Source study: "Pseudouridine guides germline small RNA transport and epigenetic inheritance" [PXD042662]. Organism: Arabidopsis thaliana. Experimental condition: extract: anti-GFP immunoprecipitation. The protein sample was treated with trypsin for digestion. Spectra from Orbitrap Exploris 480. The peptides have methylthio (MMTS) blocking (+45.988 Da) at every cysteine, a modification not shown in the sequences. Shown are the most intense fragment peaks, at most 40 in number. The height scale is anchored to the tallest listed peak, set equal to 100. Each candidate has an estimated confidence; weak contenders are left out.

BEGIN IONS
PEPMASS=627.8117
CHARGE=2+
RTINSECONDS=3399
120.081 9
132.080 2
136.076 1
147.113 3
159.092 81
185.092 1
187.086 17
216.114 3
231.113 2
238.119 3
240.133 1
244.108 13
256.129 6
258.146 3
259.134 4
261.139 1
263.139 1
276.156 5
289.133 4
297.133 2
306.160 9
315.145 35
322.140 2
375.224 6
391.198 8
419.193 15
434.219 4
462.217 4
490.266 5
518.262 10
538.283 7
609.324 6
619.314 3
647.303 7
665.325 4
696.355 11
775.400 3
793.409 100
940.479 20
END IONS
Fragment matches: y1+ +K (147.113), y2+ +E (276.156), y3+ +V (375.224), y4+ +Y (538.283), y5+ +A (609.324), y6+ +S (696.355), y7+ +P (793.409), y8+ +F (940.479), b3+ +AGW (315.145), b4+ +F (462.217), y2-H2O+ (258.146), y7-H2O+ (775.400), b3-H2O+ (297.133), a4+ (434.219), internal PS (185.092), internal GW-CO (216.114), internal PSA-H2O (238.119), internal GW (244.108), internal PSA (256.129), internal YV (263.139), internal SAY (322.140), internal PSAY (419.193), internal PSAYV (518.262), internal PSAYVE (647.303), immonium F (120.081), immonium Y (136.076), immonium W (159.092)
Rank 1: AGWFPSAYVEK
Confidence: confident, 99%
PTMs: none
Calculated mass: 1253.6081 Da
Intensity explained: 86%
Observed mass: 1253.609 Da